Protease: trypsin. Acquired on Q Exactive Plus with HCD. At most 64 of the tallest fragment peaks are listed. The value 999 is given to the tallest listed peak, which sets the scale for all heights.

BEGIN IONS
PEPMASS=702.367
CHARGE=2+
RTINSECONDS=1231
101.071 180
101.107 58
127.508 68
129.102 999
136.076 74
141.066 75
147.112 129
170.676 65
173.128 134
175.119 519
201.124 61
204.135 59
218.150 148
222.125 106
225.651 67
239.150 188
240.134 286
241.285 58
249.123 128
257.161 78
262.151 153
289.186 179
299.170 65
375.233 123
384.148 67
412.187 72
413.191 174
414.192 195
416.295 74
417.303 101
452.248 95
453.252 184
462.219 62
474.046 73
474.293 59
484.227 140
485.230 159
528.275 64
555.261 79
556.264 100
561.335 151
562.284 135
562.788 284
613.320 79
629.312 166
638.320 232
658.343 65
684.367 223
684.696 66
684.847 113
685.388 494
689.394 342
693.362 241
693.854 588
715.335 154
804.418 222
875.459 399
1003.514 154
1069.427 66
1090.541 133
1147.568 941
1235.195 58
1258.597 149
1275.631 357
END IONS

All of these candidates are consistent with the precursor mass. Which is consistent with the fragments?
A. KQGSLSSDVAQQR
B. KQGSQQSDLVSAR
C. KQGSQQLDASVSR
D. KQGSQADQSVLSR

D
Matching b and y ions: 7 for A, 8 for B, 9 for C and 14 for D.

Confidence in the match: 0.99
Labelled peaks:
imm. Q	101.071
a1	101.107
internal LS-CO	173.128
y1	175.119
internal LS	201.124
b2-H2O	239.150
b2-NH3	240.134
b2	257.161
y2	262.151
y3	375.233
b8-H2O++	413.191
y5	561.335
b11-H2O++	562.788
y12-H2O++	629.312
y12++	638.320
y6	689.394
parent-H2O++	693.362
parent-NH3++	693.854
b7	715.335
y7	804.418
y8	875.459
y9	1003.514
y10	1090.541
y11	1147.568
y12-NH3	1258.597
y12	1275.631